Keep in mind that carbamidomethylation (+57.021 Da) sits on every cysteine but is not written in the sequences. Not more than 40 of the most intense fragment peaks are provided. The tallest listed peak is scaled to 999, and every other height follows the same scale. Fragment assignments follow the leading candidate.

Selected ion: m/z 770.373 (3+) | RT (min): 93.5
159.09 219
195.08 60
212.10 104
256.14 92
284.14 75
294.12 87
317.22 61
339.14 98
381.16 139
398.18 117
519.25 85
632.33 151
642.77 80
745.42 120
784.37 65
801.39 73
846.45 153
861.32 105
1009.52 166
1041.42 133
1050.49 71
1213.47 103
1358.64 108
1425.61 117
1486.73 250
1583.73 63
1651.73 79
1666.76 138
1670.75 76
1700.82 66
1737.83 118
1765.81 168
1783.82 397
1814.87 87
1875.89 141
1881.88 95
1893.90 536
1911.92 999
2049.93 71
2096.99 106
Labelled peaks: Imm-W (159.09), b2-NH3 (195.08), b2 (212.10), internal PW-CO (256.14), internal PW (284.14), y3 (317.22), b3-NH3 (381.16), b3 (398.18), b7 (861.32), b11 (1213.47), b13 (1425.61), b15 (1666.76), y15 (1700.82), y16 (1814.87), y17-H2O (1893.90), y17 (1911.92)
Proposed sequence: NPWPNVDAHSGVLLQYYGLK + a calcium ion in place of two protons (+37.947 Da) (site open) (fairly confident)
Neutral mass: 2308.097 Da

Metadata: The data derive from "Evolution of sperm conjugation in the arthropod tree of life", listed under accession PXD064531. Conditions of this sample: organism: Cuerna striata; material: spermatostyles (pooled from several males); extract: SDS-PAGE gel slice, in-gel tryptic digest; fraction: gel slice 3. Peptides were generated by digestion with trypsin. MS/MS acquired on Orbitrap Fusion Lumos.